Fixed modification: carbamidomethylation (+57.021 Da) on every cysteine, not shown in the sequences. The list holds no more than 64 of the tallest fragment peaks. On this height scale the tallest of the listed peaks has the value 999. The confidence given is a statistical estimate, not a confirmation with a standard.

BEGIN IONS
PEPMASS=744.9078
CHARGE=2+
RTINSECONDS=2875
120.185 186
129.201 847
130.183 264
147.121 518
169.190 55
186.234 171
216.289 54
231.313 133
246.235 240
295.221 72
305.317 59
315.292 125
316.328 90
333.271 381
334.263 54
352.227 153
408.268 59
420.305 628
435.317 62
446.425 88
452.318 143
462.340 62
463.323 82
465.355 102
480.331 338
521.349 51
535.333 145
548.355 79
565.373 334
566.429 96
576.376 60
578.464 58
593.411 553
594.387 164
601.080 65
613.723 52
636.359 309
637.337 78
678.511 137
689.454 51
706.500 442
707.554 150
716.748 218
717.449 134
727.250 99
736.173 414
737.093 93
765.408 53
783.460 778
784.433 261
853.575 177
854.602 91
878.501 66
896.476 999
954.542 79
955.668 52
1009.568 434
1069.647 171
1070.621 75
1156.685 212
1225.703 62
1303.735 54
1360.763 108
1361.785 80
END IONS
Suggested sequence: KGFFIIFTDSSVK - 0.90
Calculated monoisotopic mass: 1487.8024 Da
Precursor error: -0.9 ppm
Share of listed intensity explained: 12%
Cleavages seen: 3 of 12
Residues the ladder does not order: K1-F4, I6-T8, D9-K13
Fragment assignments: 896.476 (y8), 1009.568 (y9), 954.542 (b8)

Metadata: The sample: run type: standard. The experiment used HCD for fragmentation. These are synthetic peptides, not a digest.